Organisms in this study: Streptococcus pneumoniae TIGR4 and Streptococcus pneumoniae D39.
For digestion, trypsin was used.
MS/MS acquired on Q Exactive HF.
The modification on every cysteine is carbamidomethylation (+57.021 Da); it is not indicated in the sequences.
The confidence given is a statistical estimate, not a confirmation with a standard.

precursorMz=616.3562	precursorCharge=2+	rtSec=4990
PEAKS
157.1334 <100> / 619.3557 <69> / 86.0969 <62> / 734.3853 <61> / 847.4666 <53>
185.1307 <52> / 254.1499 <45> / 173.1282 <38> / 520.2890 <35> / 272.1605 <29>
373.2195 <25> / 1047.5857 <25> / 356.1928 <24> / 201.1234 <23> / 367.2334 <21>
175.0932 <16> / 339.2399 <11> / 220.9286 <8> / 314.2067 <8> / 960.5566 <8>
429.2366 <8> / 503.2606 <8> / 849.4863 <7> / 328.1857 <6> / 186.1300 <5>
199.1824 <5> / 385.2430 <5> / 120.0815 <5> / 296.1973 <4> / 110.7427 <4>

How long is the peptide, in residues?
Length: 11 residues.

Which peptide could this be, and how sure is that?
AISILDVFPTR
Chance of being right: 0.99

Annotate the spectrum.
373.2195 = y3, 520.2890 = y4, 619.3557 = y5, 734.3853 = y6, 847.4666 = y7, 960.5566 = y8, 1047.5857 = y9, 185.1307 = b2, 272.1605 = b3, 385.2430 = b4, 356.1928 = y3-NH3, 503.2606 = y4-NH3, 254.1499 = b3-H2O, 367.2334 = b4-H2O, 157.1334 = a2, 173.1282 = int. IS-CO, 201.1234 = int. IS, 296.1973 = int. ISI-H2O, 314.2067 = int. ISI, 328.1857 = int. LDV, 429.2366 = int. SILD, 86.0969 = imm L/I, 120.0815 = imm F

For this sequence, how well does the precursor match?
The m/z calculates to 616.3559, so the error is +0.5 ppm.

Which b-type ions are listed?
b2, b3 and b4.

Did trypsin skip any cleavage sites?
Missed cleavages: none.

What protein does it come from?
site-specific DNA-methyltransferase (adenine-specific) (SPD_0782, A0A0H2ZMF0, Streptococcus pneumoniae), residues 128 to 138.